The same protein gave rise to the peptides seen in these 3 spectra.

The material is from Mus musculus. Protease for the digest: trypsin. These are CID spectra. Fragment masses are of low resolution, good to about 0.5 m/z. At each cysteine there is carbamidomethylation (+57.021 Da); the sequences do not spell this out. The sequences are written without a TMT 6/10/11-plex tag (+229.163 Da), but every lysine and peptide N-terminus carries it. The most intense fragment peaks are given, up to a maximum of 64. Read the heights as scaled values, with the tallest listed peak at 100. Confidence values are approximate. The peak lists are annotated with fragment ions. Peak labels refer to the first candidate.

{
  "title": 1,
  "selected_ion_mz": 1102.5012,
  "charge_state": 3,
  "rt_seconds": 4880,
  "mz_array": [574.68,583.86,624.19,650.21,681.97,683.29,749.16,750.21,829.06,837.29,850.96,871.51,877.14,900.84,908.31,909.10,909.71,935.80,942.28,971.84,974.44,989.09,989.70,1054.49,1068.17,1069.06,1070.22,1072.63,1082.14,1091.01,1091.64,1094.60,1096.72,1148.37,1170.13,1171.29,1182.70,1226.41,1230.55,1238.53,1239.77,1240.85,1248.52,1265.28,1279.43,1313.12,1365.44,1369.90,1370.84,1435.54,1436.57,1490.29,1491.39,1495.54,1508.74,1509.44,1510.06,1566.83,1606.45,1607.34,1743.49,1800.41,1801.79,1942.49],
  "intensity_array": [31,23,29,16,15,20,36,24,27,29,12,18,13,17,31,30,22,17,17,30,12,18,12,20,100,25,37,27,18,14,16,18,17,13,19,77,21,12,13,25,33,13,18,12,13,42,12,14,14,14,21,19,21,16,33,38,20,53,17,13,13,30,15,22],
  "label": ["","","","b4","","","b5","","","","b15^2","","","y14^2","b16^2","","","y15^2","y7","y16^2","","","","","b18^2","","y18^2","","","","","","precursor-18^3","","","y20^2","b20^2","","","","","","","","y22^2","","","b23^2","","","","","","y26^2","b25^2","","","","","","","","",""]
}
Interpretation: SVSFVSENSVVAAGHDCCPMLFNYDDR (confident)

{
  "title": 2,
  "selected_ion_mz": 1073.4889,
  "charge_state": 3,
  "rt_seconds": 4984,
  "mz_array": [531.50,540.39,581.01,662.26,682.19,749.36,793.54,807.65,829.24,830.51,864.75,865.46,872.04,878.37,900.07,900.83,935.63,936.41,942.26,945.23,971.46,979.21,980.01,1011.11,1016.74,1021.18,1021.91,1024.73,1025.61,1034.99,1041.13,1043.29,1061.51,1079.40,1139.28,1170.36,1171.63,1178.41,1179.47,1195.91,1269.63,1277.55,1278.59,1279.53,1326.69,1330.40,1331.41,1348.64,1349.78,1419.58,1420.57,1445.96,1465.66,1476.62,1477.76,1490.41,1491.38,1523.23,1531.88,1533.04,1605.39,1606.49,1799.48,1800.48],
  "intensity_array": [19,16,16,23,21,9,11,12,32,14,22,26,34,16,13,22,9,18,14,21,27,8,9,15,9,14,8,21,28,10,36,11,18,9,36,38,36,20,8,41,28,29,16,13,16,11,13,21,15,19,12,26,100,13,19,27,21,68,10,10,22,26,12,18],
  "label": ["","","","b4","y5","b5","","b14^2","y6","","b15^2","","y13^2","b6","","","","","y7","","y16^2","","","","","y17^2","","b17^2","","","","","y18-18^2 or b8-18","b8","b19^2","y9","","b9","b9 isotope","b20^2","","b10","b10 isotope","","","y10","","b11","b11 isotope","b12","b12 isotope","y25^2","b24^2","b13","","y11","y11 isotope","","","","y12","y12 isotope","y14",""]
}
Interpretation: VSFVSENSVVAAGHDCCPMLFNYDDR (confident)

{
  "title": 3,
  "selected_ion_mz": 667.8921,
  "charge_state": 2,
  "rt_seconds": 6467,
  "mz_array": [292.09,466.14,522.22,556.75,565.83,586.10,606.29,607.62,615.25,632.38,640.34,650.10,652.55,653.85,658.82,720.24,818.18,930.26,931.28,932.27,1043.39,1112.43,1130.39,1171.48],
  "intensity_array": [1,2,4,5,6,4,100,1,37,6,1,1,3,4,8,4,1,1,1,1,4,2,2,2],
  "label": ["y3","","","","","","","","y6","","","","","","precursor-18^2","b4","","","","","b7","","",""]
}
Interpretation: TEFLPLLSVS (confident)

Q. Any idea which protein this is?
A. Actin-related protein 2/3 complex subunit 1A (Arpc1a, Q9R0Q6).

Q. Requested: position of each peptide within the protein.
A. TEFLPLLSVS (244-253), SVSFVSENSVVAAGHDCCPMLFNYDDR (251-277), VSFVSENSVVAAGHDCCPMLFNYDDR (252-277).

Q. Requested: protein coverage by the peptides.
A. Sequence coverage: 34/370 residues, 9%.